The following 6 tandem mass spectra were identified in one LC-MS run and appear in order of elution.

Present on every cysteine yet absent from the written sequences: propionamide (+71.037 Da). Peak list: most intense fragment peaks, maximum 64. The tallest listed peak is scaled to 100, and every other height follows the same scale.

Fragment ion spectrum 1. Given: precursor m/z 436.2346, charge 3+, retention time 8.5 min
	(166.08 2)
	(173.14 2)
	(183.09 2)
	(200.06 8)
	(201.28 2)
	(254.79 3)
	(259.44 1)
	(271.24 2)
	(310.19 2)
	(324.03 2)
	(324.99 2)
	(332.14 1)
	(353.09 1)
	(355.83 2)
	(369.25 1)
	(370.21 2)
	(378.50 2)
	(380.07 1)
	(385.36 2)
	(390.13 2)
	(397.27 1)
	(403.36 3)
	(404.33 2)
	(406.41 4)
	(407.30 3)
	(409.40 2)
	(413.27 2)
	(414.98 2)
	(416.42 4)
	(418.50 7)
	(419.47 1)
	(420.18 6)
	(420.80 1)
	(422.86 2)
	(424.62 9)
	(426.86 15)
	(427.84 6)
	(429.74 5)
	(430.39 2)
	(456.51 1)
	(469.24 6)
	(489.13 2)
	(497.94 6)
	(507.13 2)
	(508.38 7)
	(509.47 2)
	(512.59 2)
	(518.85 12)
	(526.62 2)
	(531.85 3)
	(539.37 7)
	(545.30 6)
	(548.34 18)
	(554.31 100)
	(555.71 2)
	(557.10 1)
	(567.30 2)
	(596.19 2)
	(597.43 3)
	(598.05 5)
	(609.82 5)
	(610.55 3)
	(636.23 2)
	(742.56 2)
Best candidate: AQAVTEAQPVHR - secure, 99%
Modifications: none; Chemical formula: C55H91N19O18; Precursor mass error: +2.3 ppm; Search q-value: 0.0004; Source protein: Uncharacterized protein (CPZ25_018520, A0A4P9CER1); Measured neutral mass: 1305.682 Da
Peak labels:
| m/z | ion |
|---|---|
| 200.06 | b2 |
| 271.24 | b3 |
| 370.21 | b4 |
| 469.24 | y8^2 |
| 508.38 | y4 |
| 509.47 | y4 M+1 |
| 518.85 | y9^2 |
| 554.31 | y10^2 |

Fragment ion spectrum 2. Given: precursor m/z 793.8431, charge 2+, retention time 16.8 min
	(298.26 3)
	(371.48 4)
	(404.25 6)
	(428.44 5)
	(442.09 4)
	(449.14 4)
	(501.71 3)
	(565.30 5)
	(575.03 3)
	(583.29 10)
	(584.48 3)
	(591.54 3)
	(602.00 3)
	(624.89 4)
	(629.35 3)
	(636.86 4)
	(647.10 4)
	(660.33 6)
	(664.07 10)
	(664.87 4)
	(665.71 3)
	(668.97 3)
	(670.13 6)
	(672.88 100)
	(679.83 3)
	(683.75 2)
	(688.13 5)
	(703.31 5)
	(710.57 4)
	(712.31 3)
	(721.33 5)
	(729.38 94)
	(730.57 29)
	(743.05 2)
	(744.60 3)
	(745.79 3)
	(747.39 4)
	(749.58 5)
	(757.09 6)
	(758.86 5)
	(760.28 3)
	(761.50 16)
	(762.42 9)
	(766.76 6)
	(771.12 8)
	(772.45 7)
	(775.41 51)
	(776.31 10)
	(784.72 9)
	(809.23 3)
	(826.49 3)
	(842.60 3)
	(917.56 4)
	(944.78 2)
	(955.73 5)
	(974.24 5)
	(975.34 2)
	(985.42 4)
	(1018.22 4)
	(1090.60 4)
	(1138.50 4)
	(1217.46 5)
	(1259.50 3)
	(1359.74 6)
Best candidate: LEPDNTGVCTDQHS - probable, 90%
Modifications: only the fixed ones; Chemical formula: C63H99N19O27S; Precursor mass error: +2.4 ppm; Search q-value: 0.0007; Source protein: Homoserine kinase (thrB, A0A4P9C740); Measured neutral mass: 1585.672 Da
Peak labels:
| m/z | ion |
|---|---|
| 664.07 | y12-18^2 |
| 672.88 | y12^2 |
| 761.50 | y6 |
| 762.42 | y6 M+1 |
| 784.72 | p-18^2 |
| 826.49 | b8 |

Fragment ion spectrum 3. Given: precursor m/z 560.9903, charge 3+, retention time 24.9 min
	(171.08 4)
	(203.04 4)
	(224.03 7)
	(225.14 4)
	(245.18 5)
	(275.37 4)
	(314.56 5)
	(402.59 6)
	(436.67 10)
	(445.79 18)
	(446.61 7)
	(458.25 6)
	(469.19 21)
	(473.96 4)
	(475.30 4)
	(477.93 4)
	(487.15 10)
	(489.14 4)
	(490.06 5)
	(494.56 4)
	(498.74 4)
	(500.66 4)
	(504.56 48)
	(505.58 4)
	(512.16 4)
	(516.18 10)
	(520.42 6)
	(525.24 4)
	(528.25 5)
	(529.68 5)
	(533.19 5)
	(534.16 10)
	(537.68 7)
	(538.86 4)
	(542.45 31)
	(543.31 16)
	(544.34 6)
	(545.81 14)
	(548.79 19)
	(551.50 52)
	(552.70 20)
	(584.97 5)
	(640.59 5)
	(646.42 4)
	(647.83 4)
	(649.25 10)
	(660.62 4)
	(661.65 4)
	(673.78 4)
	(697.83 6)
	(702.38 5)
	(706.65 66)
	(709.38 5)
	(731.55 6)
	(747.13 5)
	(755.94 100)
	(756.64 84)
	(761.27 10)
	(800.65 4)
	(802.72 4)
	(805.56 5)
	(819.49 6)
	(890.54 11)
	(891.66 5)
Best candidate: AVVDEAPKPLKEGVTK - secure, 99%
Modifications: none; Chemical formula: C75H129N19O24; Precursor mass error: +2.0 ppm; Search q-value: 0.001; Source protein: Large ribosomal subunit protein bL12 (rplL, A0A4V1GMH2); Measured neutral mass: 1679.949 Da
Peak labels:
| m/z | ion |
|---|---|
| 171.08 | b2 |
| 436.67 | y8^2 |
| 504.56 | y14^3 |
| 516.18 | y5-17 |
| 533.19 | y5 |
| 548.79 | y10^2 |
| 649.25 | y12^2 |
| 706.65 | y13^2 |
| 755.94 | y14^2 |
| 805.56 | y15^2 |
| 890.54 | b9-17 |
| 891.66 | b9-17 M+1 |

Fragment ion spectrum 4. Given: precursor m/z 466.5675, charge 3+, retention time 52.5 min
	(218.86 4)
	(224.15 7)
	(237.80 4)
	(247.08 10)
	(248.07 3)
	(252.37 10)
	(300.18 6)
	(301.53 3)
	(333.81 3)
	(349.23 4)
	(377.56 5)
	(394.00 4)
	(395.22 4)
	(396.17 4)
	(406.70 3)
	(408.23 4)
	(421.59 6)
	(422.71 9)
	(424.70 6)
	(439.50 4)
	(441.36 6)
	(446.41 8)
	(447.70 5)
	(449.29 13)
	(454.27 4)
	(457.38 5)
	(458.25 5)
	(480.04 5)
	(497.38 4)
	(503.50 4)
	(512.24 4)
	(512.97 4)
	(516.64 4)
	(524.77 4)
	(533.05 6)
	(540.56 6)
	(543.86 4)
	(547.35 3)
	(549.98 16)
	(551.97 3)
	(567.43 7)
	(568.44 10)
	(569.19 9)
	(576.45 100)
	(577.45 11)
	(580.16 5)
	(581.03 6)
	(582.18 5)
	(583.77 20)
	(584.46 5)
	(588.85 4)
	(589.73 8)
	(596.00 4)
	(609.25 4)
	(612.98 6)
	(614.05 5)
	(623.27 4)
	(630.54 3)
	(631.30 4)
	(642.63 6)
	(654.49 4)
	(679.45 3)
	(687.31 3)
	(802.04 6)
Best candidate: FVEMPKYPGSSR - probable, 95%
Modifications: none; Chemical formula: C63H96N16O18S; Precursor mass error: -0.2 ppm; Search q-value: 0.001; Source protein: Phenylalanine--tRNA ligase beta subunit (pheT, A0A4P9C4R1); Measured neutral mass: 1396.681 Da
Peak labels:
| m/z | ion |
|---|---|
| 247.08 | b2 |
| 252.37 | y5^2 |
| 349.23 | y3 |
| 569.19 | b10^2 |
| 576.45 | y10^2 |

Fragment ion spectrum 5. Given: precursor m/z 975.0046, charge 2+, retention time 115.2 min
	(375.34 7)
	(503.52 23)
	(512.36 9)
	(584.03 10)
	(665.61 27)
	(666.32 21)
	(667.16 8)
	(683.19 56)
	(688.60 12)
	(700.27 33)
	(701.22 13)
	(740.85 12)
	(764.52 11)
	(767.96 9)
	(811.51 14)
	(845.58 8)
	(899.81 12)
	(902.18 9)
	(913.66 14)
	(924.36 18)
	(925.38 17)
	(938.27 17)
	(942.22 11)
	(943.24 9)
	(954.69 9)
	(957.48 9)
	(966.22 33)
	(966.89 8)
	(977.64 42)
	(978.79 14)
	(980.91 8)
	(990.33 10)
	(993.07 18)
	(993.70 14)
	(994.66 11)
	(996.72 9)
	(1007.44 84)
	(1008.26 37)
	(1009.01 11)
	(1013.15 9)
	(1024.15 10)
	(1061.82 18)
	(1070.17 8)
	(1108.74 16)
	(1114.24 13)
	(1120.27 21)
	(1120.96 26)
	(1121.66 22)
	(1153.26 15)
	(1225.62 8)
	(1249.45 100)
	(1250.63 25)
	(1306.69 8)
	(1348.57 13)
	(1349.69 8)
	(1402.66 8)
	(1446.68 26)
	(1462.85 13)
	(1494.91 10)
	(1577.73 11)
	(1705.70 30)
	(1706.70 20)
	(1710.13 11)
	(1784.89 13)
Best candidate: STALNNVELPMLYAGMPK - secure, 99%
Modifications: none; Chemical formula: C86H141N21O26S2; Precursor mass error: +7.6 ppm; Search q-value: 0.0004; Source protein: ABC transporter ATP-binding protein (CPZ25_001395, A0A4P9C3X6); Measured neutral mass: 1947.995 Da
Peak labels:
| m/z | ion |
|---|---|
| 375.34 | y3 |
| 584.03 | b6-17 |
| 666.32 | y6 |
| 667.16 | y6 M+1 |
| 683.19 | b7-17 |
| 700.27 | b7 |
| 701.22 | b7 M+1 |
| 811.51 | b8-18 |
| 845.58 | y15^2 |
| 924.36 | b9-18 |
| 966.22 | p-18^2 |
| 990.33 | y9-17 |
| 1007.44 | y9 |
| 1008.26 | y9 M+1 |
| 1249.45 | y11 |
| 1250.63 | y11 M+1 |
| 1348.57 | y12 |
| 1349.69 | y12 M+1 |
| 1446.68 | b13 |
| 1462.85 | y13 |
| 1705.70 | b16 |
| 1706.70 | b16 M+1 |
| 1784.89 | b17-18 |

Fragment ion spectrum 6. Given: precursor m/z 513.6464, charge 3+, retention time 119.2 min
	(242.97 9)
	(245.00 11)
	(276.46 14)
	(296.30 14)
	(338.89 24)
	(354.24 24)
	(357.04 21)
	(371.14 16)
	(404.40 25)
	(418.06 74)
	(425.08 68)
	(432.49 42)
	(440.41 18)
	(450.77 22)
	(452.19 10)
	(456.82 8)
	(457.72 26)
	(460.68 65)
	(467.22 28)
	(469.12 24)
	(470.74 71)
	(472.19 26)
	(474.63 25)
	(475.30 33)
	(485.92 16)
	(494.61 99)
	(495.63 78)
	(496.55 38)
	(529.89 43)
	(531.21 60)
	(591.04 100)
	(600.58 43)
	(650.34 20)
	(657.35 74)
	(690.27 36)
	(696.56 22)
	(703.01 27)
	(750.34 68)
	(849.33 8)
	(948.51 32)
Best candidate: LLLPVDVVVAPEFK - probable, 90%
Modifications: none; Chemical formula: C75H123N15O19; Precursor mass error: +3.5 ppm; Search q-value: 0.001; Source protein: Phosphoglycerate kinase (pgk, A0A4V1GMC8); Measured neutral mass: 1537.917 Da
Peak labels:
| m/z | ion |
|---|---|
| 296.30 | y5^2 |
| 425.08 | b8^2 |
| 475.30 | b9^2 |
| 591.04 | y5 |
| 600.58 | y11^2 |
| 657.35 | y12^2 |
| 690.27 | y6 |
| 750.34 | b7 |
| 849.33 | b8 |
| 948.51 | b9 |

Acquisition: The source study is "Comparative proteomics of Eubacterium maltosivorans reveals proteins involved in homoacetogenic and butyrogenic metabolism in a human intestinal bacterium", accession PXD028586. In terms of species, the sample is from Eubacterium maltosivorans. Eubacterium maltosivorans, a human intestinal acetogen, was grown on lactate plus acetate, on H2/CO2, or on glucose to find proteins involved in lactate use and in the Wood-Ljungdahl pathway. Cell proteomes from each growth condition (three biological replicates each) were compared. Recorded for this sample: material: cells; time: late exponential phase. Peptides were generated by digestion with trypsin. Instrument = LTQ Orbitrap; fragmentation = CID. Fragment masses are of low resolution, good to about 0.5 m/z.